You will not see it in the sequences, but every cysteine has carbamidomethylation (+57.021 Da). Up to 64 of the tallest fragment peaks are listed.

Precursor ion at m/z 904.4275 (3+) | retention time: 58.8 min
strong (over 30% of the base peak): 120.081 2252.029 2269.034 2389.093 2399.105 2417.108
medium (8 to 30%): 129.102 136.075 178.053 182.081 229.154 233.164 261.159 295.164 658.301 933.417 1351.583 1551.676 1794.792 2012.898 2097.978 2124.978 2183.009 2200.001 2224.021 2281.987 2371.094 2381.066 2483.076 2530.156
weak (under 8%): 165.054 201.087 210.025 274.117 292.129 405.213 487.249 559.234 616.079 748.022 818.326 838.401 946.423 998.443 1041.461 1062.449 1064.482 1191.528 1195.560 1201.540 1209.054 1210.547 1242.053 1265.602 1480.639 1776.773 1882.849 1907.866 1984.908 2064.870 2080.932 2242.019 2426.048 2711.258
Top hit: AEDKDVCKNYQEAKDAFLGSFLY
Assignment confidence: confident, 99%
Other contenders: none found
Modified residues: only the fixed ones; Elemental formula: C121H179N29O40S; Error: +0.8 ppm; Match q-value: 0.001; From protein: Albumin (ALB, P02769); Species: Bos taurus; Precursor neutral mass: 2710.261 Da; Residues whose order the peaks leave open: A1-E2, D3-D5, N9-Q11, K14-D15, L18-G19, S20-F21
Peaks accounted for: 120.081 = imm. F, 136.075 = imm. Y, 182.081 = y(1), 201.087 = b(2), 233.164 = internal FL-CO, 261.159 = internal FL, 292.129 = internal YQ, 295.164 = y(2), 405.213 = internal FLGS, 559.234 = b(5), 658.301 = b(6), 818.326 = b(7), 933.417 = b(16)++, 946.423 = b(8), 998.443 = b(17)-NH3++, 1209.054 = b(21)++, 1265.602 = b(22)++, 1351.583 = b(11), 1480.639 = b(12), 1551.676 = b(13), 1776.773 = b(15)-H2O, 1794.792 = b(15), 1984.908 = a(17), 2012.898 = b(17), 2183.009 = b(19), 2252.029 = b(20)-H2O, 2389.093 = a(21), 2399.105 = b(21)-H2O, 2417.108 = b(21), 2530.156 = b(22), 2711.258 = p

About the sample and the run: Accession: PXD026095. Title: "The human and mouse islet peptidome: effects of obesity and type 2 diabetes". The study's record names Homo sapiens and Mus musculus. The peptides went into the measurement without being digested by a protease. The instrument was Q Exactive.